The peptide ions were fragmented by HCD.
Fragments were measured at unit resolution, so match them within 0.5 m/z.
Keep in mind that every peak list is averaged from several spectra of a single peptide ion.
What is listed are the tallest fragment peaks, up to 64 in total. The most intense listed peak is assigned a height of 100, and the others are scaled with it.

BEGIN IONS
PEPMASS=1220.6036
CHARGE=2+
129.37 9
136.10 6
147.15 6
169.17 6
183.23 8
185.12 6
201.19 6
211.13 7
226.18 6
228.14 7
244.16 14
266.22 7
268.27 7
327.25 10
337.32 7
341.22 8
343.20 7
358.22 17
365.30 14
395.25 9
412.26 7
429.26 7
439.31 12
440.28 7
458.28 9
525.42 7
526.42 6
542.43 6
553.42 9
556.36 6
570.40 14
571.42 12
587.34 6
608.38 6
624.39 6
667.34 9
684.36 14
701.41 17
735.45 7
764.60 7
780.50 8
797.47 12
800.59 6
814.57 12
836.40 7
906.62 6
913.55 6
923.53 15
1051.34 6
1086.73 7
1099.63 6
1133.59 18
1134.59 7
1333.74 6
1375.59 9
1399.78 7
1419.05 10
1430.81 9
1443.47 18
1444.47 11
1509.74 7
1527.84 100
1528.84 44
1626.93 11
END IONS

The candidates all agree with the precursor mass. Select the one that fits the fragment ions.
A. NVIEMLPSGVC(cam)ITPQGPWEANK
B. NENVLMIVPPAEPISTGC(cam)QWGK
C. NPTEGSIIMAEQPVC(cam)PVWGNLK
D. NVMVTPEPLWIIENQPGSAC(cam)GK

B, namely NENVLMIVPPAEPISTGC(cam)QWGK. Totals of matched b and y ions: 4 for A, 17 for B, 2 for C and 1 for D.

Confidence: almost certain
Annotation:
m/z 147.15: y1
m/z 735.45: y6
m/z 836.40: y7
m/z 923.53: y8
m/z 1133.59: y10
m/z 1333.74: y12
m/z 667.34: y12 2+
m/z 1430.81: y13
m/z 1527.84: y14
m/z 764.60: y14 2+
m/z 1626.93: y15
m/z 244.16: b2
m/z 358.22: b3
m/z 570.40: b5
m/z 701.41: b6
m/z 814.57: b7
m/z 913.55: b8
m/z 906.62: y8-NH3
m/z 1509.74: y14-H2O
m/z 226.18: b2-H2O
m/z 341.22: b3-NH3
m/z 439.31: b4-H2O
m/z 553.42: b5-NH3
m/z 684.36: b6-NH3
m/z 797.47: b7-NH3
m/z 429.26: a4
m/z 542.43: a5
m/z 1134.59: y10 isotope
m/z 1528.84: y14 isotope